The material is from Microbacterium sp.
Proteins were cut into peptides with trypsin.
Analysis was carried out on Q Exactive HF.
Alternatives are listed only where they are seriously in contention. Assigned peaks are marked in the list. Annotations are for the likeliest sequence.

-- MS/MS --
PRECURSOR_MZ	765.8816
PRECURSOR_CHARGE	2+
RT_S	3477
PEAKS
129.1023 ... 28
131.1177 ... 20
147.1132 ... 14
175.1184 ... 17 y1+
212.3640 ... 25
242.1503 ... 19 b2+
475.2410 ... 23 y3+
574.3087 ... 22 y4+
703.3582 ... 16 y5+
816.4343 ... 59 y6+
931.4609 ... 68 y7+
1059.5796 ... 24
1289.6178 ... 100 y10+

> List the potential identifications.
IQDDKDLEVWNR (0.99)

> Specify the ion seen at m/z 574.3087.
For m/z 574.3087, the assignment is y4+: the last 4 residues (VWNR), charge 1+.

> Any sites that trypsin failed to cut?
Yes; the enzyme missed 1, after K5.